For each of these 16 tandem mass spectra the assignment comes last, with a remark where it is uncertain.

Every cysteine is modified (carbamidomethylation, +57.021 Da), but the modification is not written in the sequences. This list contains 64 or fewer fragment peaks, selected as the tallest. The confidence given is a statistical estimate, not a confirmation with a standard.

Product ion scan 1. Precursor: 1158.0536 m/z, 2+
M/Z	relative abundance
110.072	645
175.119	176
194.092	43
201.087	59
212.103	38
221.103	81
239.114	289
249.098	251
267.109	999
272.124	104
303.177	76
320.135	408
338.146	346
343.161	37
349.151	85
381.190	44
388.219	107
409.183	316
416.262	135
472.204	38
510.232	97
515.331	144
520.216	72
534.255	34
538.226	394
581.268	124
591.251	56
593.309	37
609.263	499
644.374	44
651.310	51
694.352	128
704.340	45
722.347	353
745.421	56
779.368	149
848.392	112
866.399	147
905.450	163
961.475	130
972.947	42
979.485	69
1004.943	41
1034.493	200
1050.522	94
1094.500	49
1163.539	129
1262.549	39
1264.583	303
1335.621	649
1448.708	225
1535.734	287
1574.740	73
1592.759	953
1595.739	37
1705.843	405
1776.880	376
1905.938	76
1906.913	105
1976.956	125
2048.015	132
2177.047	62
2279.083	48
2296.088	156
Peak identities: y1+ +R = 175.119; y2+ +Q = 303.177; y3+ +L = 416.262; y4+ +V = 515.331; y5+ +E = 644.374; y6+ +T = 745.421; y7+ +C = 905.450; y8+ +E = 1034.493; y9+ +E = 1163.539; y10+ +T = 1264.583; y11+ +A = 1335.621; y12+ +I = 1448.708; y13+ +S = 1535.734; y14+ +G = 1592.759; y15+ +L = 1705.843; y16+ +A = 1776.880; y17+ +E = 1905.938; y18+ +A = 1976.956; y20+ +EA = 2177.047; b2+ +HE = 267.109; b3+ +A = 338.146; b4+ +A = 409.183; b5+ +E = 538.226; b6+ +A = 609.263; b7+ +L = 722.347; b8+ +G = 779.368; b9+ +S = 866.399; b10+ +I = 979.485; b11+ +A = 1050.522; y14-H2O+ = 1574.740; b2-H2O+ = 249.098; b3-H2O+ = 320.135; b5-H2O+ = 520.216; b6-H2O+ = 591.251; b7-H2O+ = 704.340; b9-H2O+ = 848.392; b10-H2O+ = 961.475; a2+ = 239.114; a4+ = 381.190; a5+ = 510.232; a6+ = 581.268; a7+ = 694.352; internal-EA = 201.087; internal-EAA = 272.124; internal-AAEA = 343.161; H immonium = 110.072
Peptide call: HEAAEALGSIATEECTEVLQR picked at isotope +1 [0.99]
Calculated monoisotopic mass: 2313.0907 Da

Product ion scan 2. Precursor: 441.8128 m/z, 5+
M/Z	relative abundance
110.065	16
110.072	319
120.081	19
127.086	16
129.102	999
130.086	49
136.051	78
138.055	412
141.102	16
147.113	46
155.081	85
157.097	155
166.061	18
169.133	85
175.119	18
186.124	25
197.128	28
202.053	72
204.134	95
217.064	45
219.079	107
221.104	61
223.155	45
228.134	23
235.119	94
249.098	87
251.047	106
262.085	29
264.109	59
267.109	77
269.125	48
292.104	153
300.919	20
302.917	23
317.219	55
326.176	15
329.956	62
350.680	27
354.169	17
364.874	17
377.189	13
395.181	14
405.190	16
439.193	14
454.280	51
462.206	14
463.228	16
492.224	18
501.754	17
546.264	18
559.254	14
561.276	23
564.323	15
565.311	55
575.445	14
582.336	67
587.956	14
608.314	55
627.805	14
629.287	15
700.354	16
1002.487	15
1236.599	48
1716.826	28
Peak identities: y1+ +K = 147.113; y2+ +G = 204.134; y3+ +I = 317.219; y4+ +H = 454.280; y5+ +Q = 582.336; y12++ = 627.805; y16+ = 1716.826; b2+ +GV = 157.097; b3+ +A = 228.134; y1-NH3+ = 130.086; y2-H2O+ = 186.124; y5-NH3+ = 565.311; a2+ = 129.102; internal-PV-CO = 169.133; internal-PV = 197.128; internal-AM(ox) = 219.079; internal-HP = 235.119; internal-EH-H2O = 249.098; internal-M(ox)N = 262.085; internal-EH = 267.109; internal-PVEH = 463.228; H immonium = 110.072
Peptide call: GVAM(ox)NPVEHPHGGGNH(ox)QHIGK [0.55] or GVAM(ox)NPVEHPH(ox)GGGNHQHIGK [0.10] or GVAM(ox)NPVEHP(ox)HGGGNHQHIGK [0.05]
The fragments leave the site open.

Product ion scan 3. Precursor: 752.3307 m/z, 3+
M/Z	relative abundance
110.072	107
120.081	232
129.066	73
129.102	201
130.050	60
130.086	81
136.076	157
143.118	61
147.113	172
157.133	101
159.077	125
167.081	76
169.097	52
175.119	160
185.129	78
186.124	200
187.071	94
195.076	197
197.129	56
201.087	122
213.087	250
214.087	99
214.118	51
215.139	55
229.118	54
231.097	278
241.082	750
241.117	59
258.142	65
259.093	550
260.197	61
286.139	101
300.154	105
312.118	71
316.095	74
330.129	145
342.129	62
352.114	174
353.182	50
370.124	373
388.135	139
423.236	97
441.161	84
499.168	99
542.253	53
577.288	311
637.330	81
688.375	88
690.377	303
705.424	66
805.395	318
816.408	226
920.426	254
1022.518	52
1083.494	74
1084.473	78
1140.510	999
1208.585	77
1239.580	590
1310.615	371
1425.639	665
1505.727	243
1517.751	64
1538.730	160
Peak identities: y1+ +K = 147.113; y5+ = 577.288; y6+ +I = 690.377; y7+ +D = 805.395; y8+ +D = 920.426; y9+ +Y = 1083.494; y9++ = 542.253; y10+ +G = 1140.510; y11+ +V = 1239.580; y12+ +A = 1310.615; y13+ +N(deam) = 1425.639; y14+ +L = 1538.730; b2+ +EE = 259.093; b3+ +E = 388.135; y1-H2O+ = 129.102; y1-NH3+ = 130.086; b2-H2O+ = 241.082; b3-H2O+ = 370.124; b4-H2O+ = 499.168; a2+ = 231.097; internal-AL-CO = 157.133; internal-N(deam)A-CO = 159.077; internal-AL = 185.129; internal-N(deam)A = 187.071; internal-EA = 201.087; internal-LN(deam) = 229.118; internal-N(deam)AV = 286.139; internal-ALN(deam) = 300.154; internal-EEA-H2O = 312.118; internal-EEA = 330.129; Y immonium = 136.076
Peptide call: EEEEEALN(deam)AVGYDDIGGCRK [0.98]
Calculated monoisotopic mass: 2253.9696 Da | Precursor mass error: +0.3 ppm

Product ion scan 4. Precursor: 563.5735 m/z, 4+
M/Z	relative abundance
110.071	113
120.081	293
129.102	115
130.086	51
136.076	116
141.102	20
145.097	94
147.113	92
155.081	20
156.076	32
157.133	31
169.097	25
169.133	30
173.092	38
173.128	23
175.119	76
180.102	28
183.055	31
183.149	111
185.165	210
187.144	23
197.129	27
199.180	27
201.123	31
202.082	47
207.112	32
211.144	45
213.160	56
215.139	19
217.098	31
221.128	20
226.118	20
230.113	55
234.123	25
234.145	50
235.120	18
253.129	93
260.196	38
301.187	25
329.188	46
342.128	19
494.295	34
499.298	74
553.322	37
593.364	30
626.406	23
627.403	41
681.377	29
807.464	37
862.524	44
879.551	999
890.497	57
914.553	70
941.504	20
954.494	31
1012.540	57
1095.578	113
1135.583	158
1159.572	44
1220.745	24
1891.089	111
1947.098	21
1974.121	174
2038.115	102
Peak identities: y1+ +R = 175.119; y8+ = 879.551; y11+ +ILD = 1220.745; y17+ = 1891.089; y18+ +M(ox) = 2038.115; b2+ +VI = 213.160; y8-NH3+ = 862.524; y18-CH4SO+ = 1974.121; a2+ = 185.165
Peptide call: VIM(ox)ATNRIDILDPALLRPGR picked at isotope +1 [0.80]

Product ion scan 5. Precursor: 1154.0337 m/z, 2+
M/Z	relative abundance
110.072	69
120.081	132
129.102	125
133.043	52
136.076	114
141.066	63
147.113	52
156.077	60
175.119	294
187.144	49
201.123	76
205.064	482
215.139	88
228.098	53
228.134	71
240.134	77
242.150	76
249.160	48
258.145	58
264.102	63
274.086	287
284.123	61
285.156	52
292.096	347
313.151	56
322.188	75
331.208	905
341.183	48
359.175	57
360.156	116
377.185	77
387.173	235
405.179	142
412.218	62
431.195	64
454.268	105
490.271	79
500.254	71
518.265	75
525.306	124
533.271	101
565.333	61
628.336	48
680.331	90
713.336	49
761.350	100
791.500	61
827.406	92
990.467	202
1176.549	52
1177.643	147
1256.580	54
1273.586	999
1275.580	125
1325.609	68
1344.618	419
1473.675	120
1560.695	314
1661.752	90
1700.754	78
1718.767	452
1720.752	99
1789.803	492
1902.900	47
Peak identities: y1+ +R = 175.119; y3+ +GV = 331.208; y5+ +SD = 533.271; y6+ +F = 680.331; y7+ +F = 827.406; y8+ +Y = 990.467; y11+ +PGE = 1273.586; y12+ +A = 1344.618; y13+ +E = 1473.675; y14+ +S = 1560.695; y15+ +T = 1661.752; y16+ +G = 1718.767; y17+ +A = 1789.803; y18+ +L = 1902.900; b2+ +M(ox)G = 205.064; b3+ +S = 292.096; b4+ +L = 405.179; b5+ +L = 518.265; y16-H2O+ = 1700.754; b2-CH4SO+ = 141.066; b3-CH4SO+ = 228.098; b3-H2O+ = 274.086; b4-CH4SO+ = 341.183; b4-H2O+ = 387.173; b5-CH4SO+ = 454.268; b5-H2O+ = 500.254; b6-CH4SO+ = 525.306; a3+ = 264.102; a4+ = 377.185; a5+ = 490.271; internal-SL = 201.123; internal-GSL-H2O = 240.134; internal-LAG = 242.150; internal-GSL = 258.145; internal-PGE = 284.123; F immonium = 120.081; Y immonium = 136.076
Peptide call: M(ox)GSLLAGTSEAPGEYFFSDGVR [0.99]
Calculated monoisotopic mass: 2306.0525 Da | Precursor mass error: +0.1 ppm

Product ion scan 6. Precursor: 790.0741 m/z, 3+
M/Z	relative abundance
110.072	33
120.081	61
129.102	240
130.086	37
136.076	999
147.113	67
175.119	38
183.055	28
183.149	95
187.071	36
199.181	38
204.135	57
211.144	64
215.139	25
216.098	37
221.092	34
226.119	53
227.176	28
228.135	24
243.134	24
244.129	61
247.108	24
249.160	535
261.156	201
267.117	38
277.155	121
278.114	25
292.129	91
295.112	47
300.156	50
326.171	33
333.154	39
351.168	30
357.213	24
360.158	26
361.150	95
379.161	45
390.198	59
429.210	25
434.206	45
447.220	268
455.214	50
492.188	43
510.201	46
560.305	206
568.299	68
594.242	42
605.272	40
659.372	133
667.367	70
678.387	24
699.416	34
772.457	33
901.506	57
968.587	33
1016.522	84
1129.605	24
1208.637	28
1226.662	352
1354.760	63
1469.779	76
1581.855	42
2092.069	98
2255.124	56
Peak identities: y1+ +K = 147.113; y2+ +G = 204.135; y3+ +G = 261.156; y4+ +E = 390.198; y5+ +G = 447.220; y6+ +L = 560.305; y7+ +V = 659.372; y8+ +I = 772.457; y9+ +E = 901.506; y10+ +D = 1016.522; y11+ +I = 1129.605; y12+ +P = 1226.662; y13+ +K = 1354.760; y14+ +D = 1469.779; y20+ = 2092.069; y21+ +Y = 2255.124; b2+ +IY = 277.155; y1-H2O+ = 129.102; y1-NH3+ = 130.086; y3-NH3+ = 244.129; y5-H2O+ = 429.210; a2+ = 249.160; internal-PI-CO = 183.149; internal-GE = 187.071; internal-PI = 211.144; internal-EI-CO = 215.139; internal-GGT = 216.098; internal-YG = 221.092; internal-EI = 243.134; internal-YM-CO = 267.117; internal-YGG = 278.114; internal-YM = 295.112; internal-LGE = 300.156; internal-PID = 326.171; internal-LDK = 357.213; internal-MLD = 360.158; internal-YGGT = 379.161; internal-PIDE = 455.214; internal-PIDEI = 568.299; internal-PIDEIV = 667.367; Y immonium = 136.076
Peptide call: IYGGTYMLDKPIDEIVLGEGGK [0.99]
Calculated monoisotopic mass: 2367.2032 Da | Precursor mass error: -1.2 ppm

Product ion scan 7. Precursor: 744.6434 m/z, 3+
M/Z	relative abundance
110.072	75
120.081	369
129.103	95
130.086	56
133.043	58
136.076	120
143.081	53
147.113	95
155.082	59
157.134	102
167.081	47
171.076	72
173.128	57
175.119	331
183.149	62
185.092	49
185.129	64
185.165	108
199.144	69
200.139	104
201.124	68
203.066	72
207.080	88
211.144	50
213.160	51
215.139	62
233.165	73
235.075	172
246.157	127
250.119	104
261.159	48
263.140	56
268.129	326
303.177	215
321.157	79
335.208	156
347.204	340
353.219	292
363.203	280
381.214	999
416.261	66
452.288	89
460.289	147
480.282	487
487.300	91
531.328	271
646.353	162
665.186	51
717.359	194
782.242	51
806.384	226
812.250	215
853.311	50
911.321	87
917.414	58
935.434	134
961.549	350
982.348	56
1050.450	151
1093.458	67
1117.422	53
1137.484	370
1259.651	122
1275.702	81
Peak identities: y1+ +R = 175.119; y2+ +A = 246.157; y3+ +T = 347.204; y4+ +I = 460.289; y5+ +A = 531.328; y6+ +D = 646.353; y7+ +C = 806.384; y8+ +E = 935.434; y9+ +D = 1050.450; y10+ +S = 1137.484; b2+ +M(ox)S = 235.075; b6+ = 665.186; b7+ +F = 812.250; b8+ +V = 911.321; b9+ +A = 982.348; y8-H2O+ = 917.414; b2-CH4SO+ = 171.076; a2+ = 207.080; F immonium = 120.081; C(cam) immonium = 133.043
Peptide call: M(ox)SSFGDFVAISDECDAITAR with an aluminium ion in place of three protons (+23.958 Da); the site is not settled [0.90]

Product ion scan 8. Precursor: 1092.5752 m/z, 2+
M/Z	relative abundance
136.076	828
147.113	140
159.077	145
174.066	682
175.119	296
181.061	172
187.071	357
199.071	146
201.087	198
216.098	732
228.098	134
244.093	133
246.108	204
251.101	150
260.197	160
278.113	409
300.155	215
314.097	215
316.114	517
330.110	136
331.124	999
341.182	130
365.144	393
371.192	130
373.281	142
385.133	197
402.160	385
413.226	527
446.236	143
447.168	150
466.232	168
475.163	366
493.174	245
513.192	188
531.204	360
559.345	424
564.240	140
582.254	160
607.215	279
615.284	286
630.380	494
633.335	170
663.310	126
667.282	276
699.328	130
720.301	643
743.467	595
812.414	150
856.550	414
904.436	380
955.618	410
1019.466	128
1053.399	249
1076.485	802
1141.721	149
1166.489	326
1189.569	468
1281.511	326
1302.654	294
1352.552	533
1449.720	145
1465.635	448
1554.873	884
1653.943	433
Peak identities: y1+ +K = 147.113; y2+ +L = 260.197; y3+ +L = 373.281; y5+ +GE = 559.345; y6+ +A = 630.380; y7+ +L = 743.467; y8+ +I = 856.550; y9+ +V = 955.618; y11+ +SV = 1141.721; y16+ = 1554.873; y17+ +V = 1653.943; b2+ +SQ = 216.098; b3+ +D = 331.124; b4+ +A = 402.160; b5+ +E = 531.204; b2-NH3+ = 199.071; b3-NH3+ = 314.097; b4-NH3+ = 385.133; b5-H2O+ = 513.192; internal-AEV = 300.155; internal-DAE = 316.114; internal-LAGE = 371.192
Peptide call: SQDAEVGD(-h2o)GTTSVVILAGELLK [0.80]

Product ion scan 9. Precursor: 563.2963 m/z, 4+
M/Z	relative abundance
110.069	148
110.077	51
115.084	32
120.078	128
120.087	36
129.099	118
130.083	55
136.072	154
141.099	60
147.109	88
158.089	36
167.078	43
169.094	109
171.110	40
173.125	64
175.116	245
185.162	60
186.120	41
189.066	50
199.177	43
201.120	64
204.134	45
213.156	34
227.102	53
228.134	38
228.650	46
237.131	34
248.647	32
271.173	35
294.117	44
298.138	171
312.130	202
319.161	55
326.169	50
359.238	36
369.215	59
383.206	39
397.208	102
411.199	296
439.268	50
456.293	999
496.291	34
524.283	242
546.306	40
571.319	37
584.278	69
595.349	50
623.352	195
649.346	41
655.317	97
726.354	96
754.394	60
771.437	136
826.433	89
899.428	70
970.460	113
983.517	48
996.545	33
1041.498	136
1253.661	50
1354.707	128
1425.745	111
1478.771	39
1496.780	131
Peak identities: y3+ +ALR = 359.238; y4+ +P = 456.293; y4++ = 228.650; y5+ +D = 571.319; y7+ +SI = 771.437; y9+ +PN(deam) = 983.517; y11+ +NR = 1253.661; y12+ +T = 1354.707; y13+ +A = 1425.745; y14+ +A = 1496.780; b3+ +SSH = 312.130; b4+ +V = 411.199; b5+ +I = 524.283; b6+ +V = 623.352; b7+ +M = 754.394; y2-NH3+ = 271.173; y4-NH3+ = 439.268; y14-H2O+ = 1478.771; b3-H2O+ = 294.117; a4+ = 383.206; a5+ = 496.291; internal-IDP = 326.169; internal-IDPA = 397.208
Peptide call: SSHVIVMAATNRPN(deam)SIDPALR [0.95]
Calculated monoisotopic mass: 2249.1586 Da | Precursor mass error: -1.1 ppm

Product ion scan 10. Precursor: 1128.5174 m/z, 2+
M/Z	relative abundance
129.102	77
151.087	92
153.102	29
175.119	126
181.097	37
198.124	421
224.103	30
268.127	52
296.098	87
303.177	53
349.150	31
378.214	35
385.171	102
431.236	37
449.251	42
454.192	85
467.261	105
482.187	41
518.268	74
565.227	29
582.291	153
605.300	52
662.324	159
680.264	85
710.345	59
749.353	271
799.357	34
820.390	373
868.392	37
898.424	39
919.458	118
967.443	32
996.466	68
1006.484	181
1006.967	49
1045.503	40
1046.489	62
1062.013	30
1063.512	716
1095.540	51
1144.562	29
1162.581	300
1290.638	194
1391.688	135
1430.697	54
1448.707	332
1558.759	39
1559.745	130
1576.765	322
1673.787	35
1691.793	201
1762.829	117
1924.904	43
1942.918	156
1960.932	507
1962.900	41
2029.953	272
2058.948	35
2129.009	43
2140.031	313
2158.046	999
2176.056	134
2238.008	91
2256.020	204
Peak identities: y1+ +R = 175.119; y2+ +Q = 303.177; y3+ +Q = 431.236; y4+ +S = 518.268; y5+ +S = 605.300; y6+ +G = 662.324; y7+ +S = 749.353; y8+ +A = 820.390; y9+ +V = 919.458; y10+ +S = 1006.484; y11+ +G = 1063.512; y12+ +V = 1162.581; y13+ +Q = 1290.638; y14+ +T = 1391.688; y15+ +G = 1448.707; y16+ +Q = 1576.765; y17+ +D = 1691.793; y18+ +A = 1762.829; y20+ +PT = 1960.932; b2+ +KS(ph) = 296.098; b6+ = 680.264; y11-H2O+ = 1045.503; y11-NH3+ = 1046.489; y12-H2O+ = 1144.562; y15-H2O+ = 1430.697; y16-H2O+ = 1558.759; y16-NH3+ = 1559.745; y17-H2O+ = 1673.787; y20-H2O+ = 1942.918; y21-H3PO4+ = 2029.953; b2-H3PO4+ = 198.124; b5-H3PO4+ = 467.261; b6-H3PO4+ = 582.291; b7-H3PO4+ = 710.345; b10-H3PO4+ = 996.466; b11-H3PO4+ = 1095.540; p+ = 2256.020; internal-PTAD = 385.171
Peptide call: KS(ph)PTADQGTQVGSVASGSSQQR [0.95]
Calculated monoisotopic mass: 2255.0179 Da | Precursor mass error: +1.0 ppm

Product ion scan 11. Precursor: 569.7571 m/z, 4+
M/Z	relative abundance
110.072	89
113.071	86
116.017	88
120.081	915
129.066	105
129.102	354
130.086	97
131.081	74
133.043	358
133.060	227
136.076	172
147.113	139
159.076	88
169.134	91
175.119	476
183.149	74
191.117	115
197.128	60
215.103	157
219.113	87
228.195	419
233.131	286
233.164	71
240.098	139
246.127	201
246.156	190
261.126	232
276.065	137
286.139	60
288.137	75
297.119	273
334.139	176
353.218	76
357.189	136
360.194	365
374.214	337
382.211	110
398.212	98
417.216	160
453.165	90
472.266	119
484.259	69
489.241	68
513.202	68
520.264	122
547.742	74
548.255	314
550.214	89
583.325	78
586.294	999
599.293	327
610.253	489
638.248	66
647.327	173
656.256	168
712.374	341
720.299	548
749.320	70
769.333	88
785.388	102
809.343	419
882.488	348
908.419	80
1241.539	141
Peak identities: y1+ +R = 175.119; y2+ +A = 246.156; y3+ +Q = 374.214; y4+ +D(al) = 513.202; y5+ +P = 610.253; y7+ +AQ = 809.343; y8+ +V = 908.419; y10++ +AD = 547.742; y11+ +F = 1241.539; b2+ +M(ox)L = 261.126; b3+ +V = 360.194; b4+ +G = 417.216; b5+ +M = 548.255; b6+ +V = 647.327; y3-NH3+ = 357.189; y5-NH3++ = 297.119; y6-H2O+ = 720.299; y13-NH3++ = 749.320; b2-CH4SO+ = 197.128; b4-CH4SO+ = 353.218; b5-CH4SO+ = 484.259; b6-CH4SO+ = 583.325; a2+ = 233.131; a5+ = 520.264; internal-FA-CO = 191.117; internal-VD = 215.103; internal-FA = 219.113; internal-DC = 276.065; internal-ADV = 286.139; internal-VGM = 288.137; internal-FAD = 334.139; F immonium = 120.081; C(cam) immonium = 133.043
Peptide call: M(ox)LVGMVDCIFADVAQPDQAR, carrying an aluminium ion in place of three protons (+23.958 Da) at an undetermined site [0.90]

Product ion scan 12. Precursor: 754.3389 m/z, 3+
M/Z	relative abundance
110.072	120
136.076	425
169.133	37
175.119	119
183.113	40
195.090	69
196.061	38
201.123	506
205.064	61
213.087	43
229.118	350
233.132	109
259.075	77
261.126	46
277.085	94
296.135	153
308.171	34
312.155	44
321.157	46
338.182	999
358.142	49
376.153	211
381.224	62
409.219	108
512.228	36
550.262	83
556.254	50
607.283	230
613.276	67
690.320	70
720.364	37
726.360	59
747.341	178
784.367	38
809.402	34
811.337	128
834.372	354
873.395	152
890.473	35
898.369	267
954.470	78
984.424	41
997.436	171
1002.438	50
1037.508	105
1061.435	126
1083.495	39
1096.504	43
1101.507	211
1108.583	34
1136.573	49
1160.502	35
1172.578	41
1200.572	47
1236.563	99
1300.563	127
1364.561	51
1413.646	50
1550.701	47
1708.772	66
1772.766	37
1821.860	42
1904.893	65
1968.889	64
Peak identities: y1+ +R = 175.119; y2+ +Y = 338.182; y4+ +PD = 550.262; y5+ +G = 607.283; y7+ +GM(ox) = 811.337; y8+ +S = 898.369; y9+ +Y = 1061.435; y10+ +V = 1160.502; b2+ +VE = 229.118; b10+ = 1101.507; b11+ +V = 1200.572; y2-NH3+ = 321.157; y6-CH4SO+ = 690.320; y7-CH4SO+ = 747.341; y8-CH4SO+ = 834.372; y9-CH4SO+ = 997.436; y10-CH4SO+ = 1096.504; y18-CH4SO+ = 1968.889; b10-H2O+ = 1083.495; a2+ = 201.123; a11+ = 1172.578; internal-GH = 195.090; internal-GM(ox) = 205.064; internal-PD = 213.087; internal-TGH = 296.135; internal-GHI = 308.171; internal-PDY = 376.153; internal-ITGH = 409.219; H immonium = 110.072; Y immonium = 136.076
Peptide call: VEMITGHIGM(diox)VYSGM(ox)GPDYR [0.90]
Calculated monoisotopic mass: 2259.9963 Da | Precursor mass error: -0.6 ppm

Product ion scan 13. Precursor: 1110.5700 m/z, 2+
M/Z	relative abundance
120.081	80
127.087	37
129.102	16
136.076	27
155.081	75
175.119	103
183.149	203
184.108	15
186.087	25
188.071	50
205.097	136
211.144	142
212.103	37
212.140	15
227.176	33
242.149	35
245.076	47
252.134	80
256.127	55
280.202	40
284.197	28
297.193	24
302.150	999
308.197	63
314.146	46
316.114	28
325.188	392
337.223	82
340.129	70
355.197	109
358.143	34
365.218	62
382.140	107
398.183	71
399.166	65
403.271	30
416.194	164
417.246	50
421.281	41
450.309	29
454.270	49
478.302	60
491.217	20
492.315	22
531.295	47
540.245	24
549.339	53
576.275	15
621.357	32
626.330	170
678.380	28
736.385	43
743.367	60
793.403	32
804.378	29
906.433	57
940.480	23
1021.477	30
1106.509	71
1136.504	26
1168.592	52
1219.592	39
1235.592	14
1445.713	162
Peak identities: y1+ +W = 205.097; y2+ +P = 302.150; y3+ +N = 416.194; y5+ +PI = 626.330; b2+ +GP = 155.081; b3+ +P = 252.134; b4+ +I = 365.218; b5+ +L = 478.302; b6+ +A = 549.339; b7+ +E = 678.380; b8+ +D = 793.403; b9+ +F = 940.480; b11+ +LD = 1168.592; y3-H2O+ = 398.183; y3-NH3+ = 399.166; a2+ = 127.087; a4+ = 337.223; a5+ = 450.309; internal-PI-CO = 183.149; internal-NP-CO = 184.108; internal-QG = 186.087; internal-PI = 211.144; internal-NP = 212.103; internal-IL = 227.176; internal-IQ = 242.149; internal-ED = 245.076; internal-PPI = 308.197; internal-QGQ = 314.146; internal-AED = 316.114; internal-PIN = 325.188; internal-PPIL = 421.281; internal-DFLD = 491.217; internal-PPILA = 492.315; internal-PPILAE = 621.357; F immonium = 120.081
Peptide call: GPPILAEDFLDIQGQPINPW [0.99]
Calculated monoisotopic mass: 2219.1263 Da | Precursor mass error: -0.4 ppm

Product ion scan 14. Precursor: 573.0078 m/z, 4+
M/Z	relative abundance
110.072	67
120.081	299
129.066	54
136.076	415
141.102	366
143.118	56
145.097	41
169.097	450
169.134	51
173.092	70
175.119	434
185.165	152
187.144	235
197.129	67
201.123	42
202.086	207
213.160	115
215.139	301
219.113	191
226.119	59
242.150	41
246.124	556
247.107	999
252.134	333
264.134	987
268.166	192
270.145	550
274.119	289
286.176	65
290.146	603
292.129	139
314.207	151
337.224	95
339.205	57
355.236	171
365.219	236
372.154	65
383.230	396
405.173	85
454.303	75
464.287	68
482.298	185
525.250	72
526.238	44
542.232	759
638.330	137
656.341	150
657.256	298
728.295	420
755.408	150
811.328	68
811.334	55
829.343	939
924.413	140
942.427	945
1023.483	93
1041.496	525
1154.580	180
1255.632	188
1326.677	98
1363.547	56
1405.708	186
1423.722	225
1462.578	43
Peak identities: -
Peptide call: no confident match

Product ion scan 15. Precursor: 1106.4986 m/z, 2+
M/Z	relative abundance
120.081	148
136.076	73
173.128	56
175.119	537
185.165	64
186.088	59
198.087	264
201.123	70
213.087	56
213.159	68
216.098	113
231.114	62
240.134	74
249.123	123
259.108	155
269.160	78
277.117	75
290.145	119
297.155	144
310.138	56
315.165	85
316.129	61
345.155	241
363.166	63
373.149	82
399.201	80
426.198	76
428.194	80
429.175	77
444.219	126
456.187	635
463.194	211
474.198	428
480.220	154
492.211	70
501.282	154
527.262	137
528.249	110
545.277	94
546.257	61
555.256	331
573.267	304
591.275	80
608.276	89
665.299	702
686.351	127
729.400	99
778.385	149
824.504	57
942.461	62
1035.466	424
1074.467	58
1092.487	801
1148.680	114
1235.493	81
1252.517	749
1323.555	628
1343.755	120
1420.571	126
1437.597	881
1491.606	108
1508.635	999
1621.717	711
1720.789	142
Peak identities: y1+ +R = 175.119; y2+ +D = 290.145; y3+ +W(kyn) = 480.220; y4+ +Q = 608.276; y5+ +G = 665.299; y6+ +I = 778.385; y8+ +PC = 1035.466; y9+ +G = 1092.487; y10+ +C = 1252.517; y11+ +A = 1323.555; y12+ +N = 1437.597; y13+ +A = 1508.635; y14+ +L = 1621.717; y15+ +V = 1720.789; b2+ +EF = 277.117; b5+ +GGT = 492.211; b6+ +V = 591.275; y3-NH3+ = 463.194; y9-H2O+ = 1074.467; y10-NH3+ = 1235.493; y12-NH3+ = 1420.571; y13-NH3+ = 1491.606; b2-H2O+ = 259.108; b3-H2O+ = 316.129; b4-H2O+ = 373.149; b5-H2O+ = 474.198; b6-H2O+ = 573.267; b7-H2O+ = 686.351; b10-H2O+ = 942.461; a2+ = 249.123; internal-TV-CO = 173.128; internal-VL-CO = 185.165; internal-AN = 186.088; internal-GGT-H2O = 198.087; internal-TV = 201.123; internal-VL = 213.159; internal-GGT = 216.098; internal-GGTV = 315.165; internal-FGGT = 363.166; internal-GPCI = 428.194; F immonium = 120.081
Peptide call: EFGGTVLANACGPCIGQW(kyn)DR [0.90]
Calculated monoisotopic mass: 2210.9837 Da | Precursor mass error: -0.5 ppm

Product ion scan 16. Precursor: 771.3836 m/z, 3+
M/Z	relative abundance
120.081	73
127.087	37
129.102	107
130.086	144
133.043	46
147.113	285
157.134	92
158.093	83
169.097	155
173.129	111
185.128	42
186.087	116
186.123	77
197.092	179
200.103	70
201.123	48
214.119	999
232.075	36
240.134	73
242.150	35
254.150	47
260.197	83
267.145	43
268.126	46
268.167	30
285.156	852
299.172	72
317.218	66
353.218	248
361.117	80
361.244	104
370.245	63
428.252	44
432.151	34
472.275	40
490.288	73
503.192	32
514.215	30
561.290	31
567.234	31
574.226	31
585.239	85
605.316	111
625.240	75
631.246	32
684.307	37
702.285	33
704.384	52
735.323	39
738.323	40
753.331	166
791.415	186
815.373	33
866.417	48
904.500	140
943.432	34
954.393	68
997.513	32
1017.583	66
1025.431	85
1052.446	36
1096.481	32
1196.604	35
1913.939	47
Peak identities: y1+ +K = 147.113; y2+ +I = 260.197; y3+ +T = 361.244; y4+ +E = 490.288; y5+ +D = 605.316; y6+ +V = 704.384; y7+ +S = 791.415; y8+ +L = 904.500; y9+ +I = 1017.583; b2+ +VN = 214.119; b3+ +A = 285.156; b9+ = 954.393; b10+ +A = 1025.431; y1-H2O+ = 129.102; y1-NH3+ = 130.086; y4-H2O+ = 472.275; b2-NH3+ = 197.092; b3-H2O+ = 267.145; b3-NH3+ = 268.126; a2+ = 186.123; internal-AI-CO = 157.134; internal-NA-CO = 158.093; internal-LS-CO = 173.129; internal-AI = 185.128; internal-NA = 186.087; internal-AQ = 200.103; internal-LS = 201.123; internal-AC = 232.075; internal-QI = 242.150; internal-NAI = 299.172; C(cam) immonium = 133.043
Peptide call: VNAITAACEAAAQILSVDETIK with an aluminium ion in place of three protons (+23.958 Da); the site is not settled [0.90]

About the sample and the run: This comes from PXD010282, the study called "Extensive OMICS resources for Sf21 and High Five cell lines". Species in the dataset: Spodoptera frugiperda and Trichoplusia ni. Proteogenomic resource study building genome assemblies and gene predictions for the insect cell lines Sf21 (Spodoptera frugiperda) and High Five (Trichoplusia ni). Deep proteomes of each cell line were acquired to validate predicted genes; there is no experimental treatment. Cleaved with trypsin. Fragment m/z values are singly charged equivalents where a charge could be assigned, and as recorded otherwise.